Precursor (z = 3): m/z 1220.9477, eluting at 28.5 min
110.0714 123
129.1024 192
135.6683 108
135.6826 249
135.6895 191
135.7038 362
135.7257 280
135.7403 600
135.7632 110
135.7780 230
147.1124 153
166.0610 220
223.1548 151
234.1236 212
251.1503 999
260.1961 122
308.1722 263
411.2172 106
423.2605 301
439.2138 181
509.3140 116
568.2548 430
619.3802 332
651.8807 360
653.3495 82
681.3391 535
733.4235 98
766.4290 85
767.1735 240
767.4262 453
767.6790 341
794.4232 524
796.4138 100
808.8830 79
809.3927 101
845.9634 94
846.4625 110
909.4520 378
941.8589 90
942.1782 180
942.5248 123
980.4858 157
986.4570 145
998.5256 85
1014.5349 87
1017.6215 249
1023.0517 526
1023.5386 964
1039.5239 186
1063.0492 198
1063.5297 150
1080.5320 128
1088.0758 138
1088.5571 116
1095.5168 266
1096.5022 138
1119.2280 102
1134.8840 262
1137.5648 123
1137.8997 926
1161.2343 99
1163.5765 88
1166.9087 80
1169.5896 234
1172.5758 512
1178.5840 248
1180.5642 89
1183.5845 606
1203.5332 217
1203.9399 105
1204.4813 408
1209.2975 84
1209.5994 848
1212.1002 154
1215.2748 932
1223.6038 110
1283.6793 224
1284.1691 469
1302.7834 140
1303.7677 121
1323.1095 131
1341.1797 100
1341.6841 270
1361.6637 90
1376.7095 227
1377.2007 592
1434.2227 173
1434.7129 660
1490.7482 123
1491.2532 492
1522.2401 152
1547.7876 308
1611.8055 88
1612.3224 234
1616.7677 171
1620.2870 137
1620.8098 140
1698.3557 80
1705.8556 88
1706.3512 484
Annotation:
- 110.0714: imm(H)
- 129.1024: y1-H2O+
- 147.1124: y1+
- 223.1548: a2+
- 251.1503: b2+
- 260.1961: y2+
- 308.1722: b3+
- 411.2172: a4+
- 423.2605: y3+
- 439.2138: b4+
- 509.3140: y8++
- 568.2548: b5+
- 619.3802: y5+
- 651.8807: y11++
- 681.3391: b6+
- 733.4235: y6+
- 766.4290: a7+
- 794.4232: b7+
- 796.4138: y14++
- 808.8830: b14++
- 845.9634: y15++
- 846.4625: y15++ isotope
- 909.4520: b8+
- 980.4858: b9+
- 1014.5349: y19-NH3++
- 1017.6215: y8+
- 1023.0517: y19++
- 1095.5168: b10+
- 1137.5648: y31+++
- 1215.2748: precursor-NH3+++
- 1223.6038: b11+
- 1283.6793: y23++
- 1341.1797: y24++
- 1341.6841: y24++ isotope
- 1376.7095: y25++
- 1377.2007: y25++ isotope
- 1434.2227: y26++
- 1490.7482: y27++
- 1611.8055: y29++
- 1616.7677: b14+
- 1705.8556: y31++
Hits: {"LHGMELIDADKTYEPGAEVSSDLGDRKNPVYLK": "99%"}
Mass error: +2.0 ppm | Matched intensity: 41%

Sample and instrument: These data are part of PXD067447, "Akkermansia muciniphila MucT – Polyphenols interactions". The sample was taken from Akkermansia muciniphila ATCC BAA-835. Sample details: strain: MucT (ATCC BAA-835); material: cells; medium: basal medium; treatment: vehicle control; time: 12 h. The sample was digested using trypsin. Instrument and fragmentation method: Orbitrap Exploris 480, HCD.